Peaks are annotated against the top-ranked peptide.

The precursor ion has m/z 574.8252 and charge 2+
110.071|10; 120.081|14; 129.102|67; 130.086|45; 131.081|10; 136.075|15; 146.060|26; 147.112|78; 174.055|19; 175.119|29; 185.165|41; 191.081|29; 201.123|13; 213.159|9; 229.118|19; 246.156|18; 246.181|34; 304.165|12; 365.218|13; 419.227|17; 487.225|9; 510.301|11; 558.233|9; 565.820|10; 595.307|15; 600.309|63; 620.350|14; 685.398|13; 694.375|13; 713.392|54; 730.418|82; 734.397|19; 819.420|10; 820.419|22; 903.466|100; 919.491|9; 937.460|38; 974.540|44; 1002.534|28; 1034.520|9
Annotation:
- 147.112: y1+
- 246.181: y2+
- 510.301: y8++
- 487.225: b4+
- 600.309: b5+
- 713.392: b6+
- 903.466: b7+
- 1002.534: b8+
- 129.102: y1-H2O+
- 130.086: y1-NH3+
- 419.227: y3-NH3+
- 685.398: a6+
- 974.540: a8+
- 565.820: precursor-H2O++
- 201.123: SL internal
- 304.165: LW(kyn) internal
Best match: ERNSLLW(kyn)VK (tentative, 45%); ERNSILW(kyn)VK (tentative, 45%)
The I/L forms fit the peaks equally well.

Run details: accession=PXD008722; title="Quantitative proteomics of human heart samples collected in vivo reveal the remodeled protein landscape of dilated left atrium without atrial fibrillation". The biological source of the sample is Homo sapiens. Recorded for this sample: material: right atrium biopsy; clinical group: mitral valve regurgitation; fraction: 11. Proteolysis was carried out with trypsin. The peptide ions were fragmented by HCD; the mass spectrometer was Q Exactive.